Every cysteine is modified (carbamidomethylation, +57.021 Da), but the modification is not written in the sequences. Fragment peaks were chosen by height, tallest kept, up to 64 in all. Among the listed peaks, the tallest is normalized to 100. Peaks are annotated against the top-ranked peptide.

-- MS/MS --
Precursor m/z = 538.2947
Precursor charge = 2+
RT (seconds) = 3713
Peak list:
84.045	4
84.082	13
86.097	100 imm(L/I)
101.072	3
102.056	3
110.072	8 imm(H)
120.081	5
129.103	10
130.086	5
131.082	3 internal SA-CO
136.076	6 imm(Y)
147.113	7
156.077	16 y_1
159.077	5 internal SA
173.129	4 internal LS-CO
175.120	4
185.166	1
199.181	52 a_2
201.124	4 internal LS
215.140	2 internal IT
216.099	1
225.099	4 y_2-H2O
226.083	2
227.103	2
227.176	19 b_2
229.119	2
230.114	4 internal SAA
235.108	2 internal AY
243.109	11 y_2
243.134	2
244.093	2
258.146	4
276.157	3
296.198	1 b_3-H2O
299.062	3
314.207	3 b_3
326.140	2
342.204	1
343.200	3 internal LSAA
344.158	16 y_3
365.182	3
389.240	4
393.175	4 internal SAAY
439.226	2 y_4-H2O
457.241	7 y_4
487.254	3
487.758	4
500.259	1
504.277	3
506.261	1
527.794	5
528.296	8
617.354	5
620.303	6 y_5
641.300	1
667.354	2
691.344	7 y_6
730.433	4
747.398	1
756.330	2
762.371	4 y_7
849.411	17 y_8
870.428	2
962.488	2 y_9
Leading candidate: LLSAAYITSH (99%)
Molecular formula: C49H78N12O15 | Calculated mass: 1074.5710 Da | Precursor mass error: +3.6 ppm | Backbone bonds with an ion: 9 of 9 | Organism: Homo sapiens | Measured neutral mass: 1074.575 Da

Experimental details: The analysed material came from Homo sapiens. The sample: treatment: SP1 motif DNA; method: label-free; reduction/alkylation: TCEP and MMTS. Fragmentation technique: HCD.